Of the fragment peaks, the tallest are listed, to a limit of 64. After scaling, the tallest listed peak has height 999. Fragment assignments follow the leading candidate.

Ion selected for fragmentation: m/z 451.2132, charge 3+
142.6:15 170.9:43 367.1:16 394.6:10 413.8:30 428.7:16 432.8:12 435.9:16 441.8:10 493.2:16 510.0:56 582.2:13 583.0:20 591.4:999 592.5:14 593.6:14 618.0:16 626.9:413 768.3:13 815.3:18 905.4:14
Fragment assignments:
768.3  y7
905.4  y8 +H
510.0  y9^2+ +L
591.4  y10^2+ +Y
626.9  y11^2+ +A
170.9  b2 +VA
Match: VAYLHDNGDYGK
Certainty: 99%
Alternative assignments: none close
Matched intensity: 87%
Bond coverage: 5 of 11
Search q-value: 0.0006
Protein match: Branched-chain amino acid ABC transporter substrate-binding protein (Defa_08580, A0ABQ0E7C3)
Protein's organism: Desulfovibrio falkowii
Measured neutral mass: 1350.618 Da

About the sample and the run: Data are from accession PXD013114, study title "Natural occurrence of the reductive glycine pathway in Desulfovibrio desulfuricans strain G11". The biological source of the sample is Desulfovibrio falkowii. Cell pellets sonicated; 10 µg protein on C18 Empore stage-tip, DTT reduction, alkylation, on-tip trypsin digestion; nanoLC (Magic C18AQ) with LTQ-Orbitrap XL, label-free. The digesting enzyme was trypsin. Fragmentation technique: CID. Low-resolution MS/MS; allow 0.5 m/z on fragment masses.